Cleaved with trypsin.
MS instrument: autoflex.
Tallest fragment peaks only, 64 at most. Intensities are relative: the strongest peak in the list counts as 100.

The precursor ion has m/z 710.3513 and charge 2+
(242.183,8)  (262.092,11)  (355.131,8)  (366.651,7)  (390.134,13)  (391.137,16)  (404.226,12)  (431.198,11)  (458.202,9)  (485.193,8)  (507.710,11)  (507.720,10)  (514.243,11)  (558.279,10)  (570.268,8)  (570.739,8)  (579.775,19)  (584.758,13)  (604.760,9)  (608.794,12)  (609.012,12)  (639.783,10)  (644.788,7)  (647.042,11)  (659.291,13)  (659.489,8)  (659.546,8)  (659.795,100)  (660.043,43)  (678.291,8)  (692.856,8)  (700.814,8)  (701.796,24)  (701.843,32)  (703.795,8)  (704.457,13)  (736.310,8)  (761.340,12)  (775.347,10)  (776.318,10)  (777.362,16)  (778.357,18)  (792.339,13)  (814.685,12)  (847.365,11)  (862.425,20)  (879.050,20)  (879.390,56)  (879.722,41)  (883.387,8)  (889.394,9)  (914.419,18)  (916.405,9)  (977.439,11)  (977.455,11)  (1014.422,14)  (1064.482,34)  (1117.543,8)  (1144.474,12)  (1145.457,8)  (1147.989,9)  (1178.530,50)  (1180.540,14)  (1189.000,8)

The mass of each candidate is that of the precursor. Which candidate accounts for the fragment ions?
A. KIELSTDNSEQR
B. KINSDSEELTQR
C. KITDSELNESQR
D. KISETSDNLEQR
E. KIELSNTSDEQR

(B)
Matches among the b and y ions: 3 for A, 8 for B, 3 for C, 3 for D and 3 for E.

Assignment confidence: confident, 99%
Assigned peaks:
mz,ion
1178.530,y10
1064.482,y9
701.843,prec-NH3 2+
862.425,y7
404.226,y3
977.455,y8
558.279,b5
1117.543,b10
242.183,b2